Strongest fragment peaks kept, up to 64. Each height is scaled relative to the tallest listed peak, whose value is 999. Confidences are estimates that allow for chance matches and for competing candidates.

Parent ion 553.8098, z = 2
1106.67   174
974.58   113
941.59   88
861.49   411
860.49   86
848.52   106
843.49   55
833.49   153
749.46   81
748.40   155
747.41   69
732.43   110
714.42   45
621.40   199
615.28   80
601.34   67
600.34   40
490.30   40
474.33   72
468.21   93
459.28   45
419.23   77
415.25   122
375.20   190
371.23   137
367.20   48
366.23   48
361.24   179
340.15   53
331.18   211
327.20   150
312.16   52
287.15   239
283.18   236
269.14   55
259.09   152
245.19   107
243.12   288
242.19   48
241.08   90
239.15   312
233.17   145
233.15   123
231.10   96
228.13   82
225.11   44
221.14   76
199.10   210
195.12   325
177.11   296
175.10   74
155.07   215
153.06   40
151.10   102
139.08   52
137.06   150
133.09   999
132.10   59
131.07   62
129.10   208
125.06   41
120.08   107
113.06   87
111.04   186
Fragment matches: 132.10 [y1 +L], 233.15 [y2 +T], 361.24 [y3 +K], 474.33 [y4 +L], 621.40 [y5 +F], 749.46 [y6 +Q], 848.52 [y7 +V], 259.09 [b2 +EE], 732.43 [y6-NH3], 366.23 [y6-H2O(2+)], 241.08 [b2-H2O], 340.15 [b3-H2O], 468.21 [b4-H2O], 615.28 [b5-H2O], 231.10 [a2], 120.08 [immonium F]
Ranked matches:
1. EEVQFLKTL (near certain)
Residues whose order the peaks leave open: none

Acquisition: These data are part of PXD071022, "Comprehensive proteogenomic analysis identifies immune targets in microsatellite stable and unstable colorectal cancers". This one is from Homo sapiens. Sample conditions: material: primary tumor tissue (colon); clinical group: colorectal signet ring cell carcinoma; extract: HLA class I peptides (W6/32 immunoprecipitation). The peptides were not produced by a protease digestion step. The experiment used Orbitrap Ascend as its mass spectrometer.